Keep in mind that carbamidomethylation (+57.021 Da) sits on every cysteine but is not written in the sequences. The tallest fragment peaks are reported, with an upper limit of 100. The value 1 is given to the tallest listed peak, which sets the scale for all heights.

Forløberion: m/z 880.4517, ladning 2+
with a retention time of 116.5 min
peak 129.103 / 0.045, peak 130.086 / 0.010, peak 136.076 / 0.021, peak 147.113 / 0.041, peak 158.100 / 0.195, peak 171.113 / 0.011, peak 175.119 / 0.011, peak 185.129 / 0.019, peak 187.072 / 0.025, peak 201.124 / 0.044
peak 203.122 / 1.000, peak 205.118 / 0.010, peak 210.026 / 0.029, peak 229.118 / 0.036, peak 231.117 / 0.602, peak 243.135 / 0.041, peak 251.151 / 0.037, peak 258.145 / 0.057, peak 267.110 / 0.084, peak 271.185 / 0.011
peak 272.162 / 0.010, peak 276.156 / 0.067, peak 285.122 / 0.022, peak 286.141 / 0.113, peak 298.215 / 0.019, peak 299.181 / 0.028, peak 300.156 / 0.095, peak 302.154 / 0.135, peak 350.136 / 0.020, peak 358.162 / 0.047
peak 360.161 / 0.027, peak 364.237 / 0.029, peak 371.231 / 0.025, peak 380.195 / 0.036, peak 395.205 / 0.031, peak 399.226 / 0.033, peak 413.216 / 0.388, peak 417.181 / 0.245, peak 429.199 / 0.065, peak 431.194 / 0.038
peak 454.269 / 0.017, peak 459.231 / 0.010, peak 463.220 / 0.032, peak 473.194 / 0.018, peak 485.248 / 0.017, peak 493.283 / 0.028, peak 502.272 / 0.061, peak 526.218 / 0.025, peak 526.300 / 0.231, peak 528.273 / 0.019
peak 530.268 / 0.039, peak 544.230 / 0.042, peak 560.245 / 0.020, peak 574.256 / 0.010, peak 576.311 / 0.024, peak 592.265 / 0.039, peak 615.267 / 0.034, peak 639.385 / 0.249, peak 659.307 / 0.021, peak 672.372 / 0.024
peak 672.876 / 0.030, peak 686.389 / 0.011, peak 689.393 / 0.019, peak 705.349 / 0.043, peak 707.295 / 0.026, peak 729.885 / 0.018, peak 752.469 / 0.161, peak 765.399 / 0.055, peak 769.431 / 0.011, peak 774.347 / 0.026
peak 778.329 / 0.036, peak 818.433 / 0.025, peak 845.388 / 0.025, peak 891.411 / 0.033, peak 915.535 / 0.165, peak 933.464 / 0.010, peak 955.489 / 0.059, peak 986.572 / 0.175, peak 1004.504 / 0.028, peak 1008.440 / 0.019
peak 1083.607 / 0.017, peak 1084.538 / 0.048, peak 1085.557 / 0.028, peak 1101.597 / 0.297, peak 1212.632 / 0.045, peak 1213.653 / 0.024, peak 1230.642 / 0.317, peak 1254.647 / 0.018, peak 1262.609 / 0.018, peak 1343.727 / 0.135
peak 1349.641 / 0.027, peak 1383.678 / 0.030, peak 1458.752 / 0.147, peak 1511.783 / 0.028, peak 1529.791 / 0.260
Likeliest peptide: MVADLEDAYILLHEK [0.99]
Mods: none
Molecular formula: C79H126N18O25S
Calculated mass: 1758.8862 Da
Intensity explained: 82%
Bonds covered: 13 of 14
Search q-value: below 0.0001
Precursor neutral mass: 1758.889 Da
Residues the ladder does not order: M1-V2
Labelled peaks:
203.12 a2
231.12 b2
413.22 y3
1230.64 y10
1101.60 y9
1529.79 y13
639.39 y5
417.18 b4
526.30 y4
986.57 y8
915.54 y7
752.47 y6
1458.75 y12
1343.73 y11
302.15 b3
286.14 internal-VAD
300.16 internal-ADL
267.11 internal-HE
276.16 y2
429.20 internal-ADLE
502.27 a5
258.15 y2-H2O
765.40 y13++
358.16 internal-DLE
129.10 y1-H2O
1212.63 y10-H2O
201.12 internal-DL-CO
147.11 y1
243.14 internal-LE
530.27 b5
251.15 internal-LH
380.20 internal-LHE
229.12 internal-DL
399.23 internal-VADL
463.22 internal-DAYI
395.21 y3-H2O
672.88 y11++ isotope
364.24 internal-LLH
1511.78 y13-H2O
187.07 internal-AD
672.37 y11++
136.08 immonium Y
659.31 b6
350.14 internal-DAY
1008.44 b9
729.89 y12++
171.11 internal-VA
130.09 y1-NH3

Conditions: Digested with trypsin. Data acquired on Q Exactive.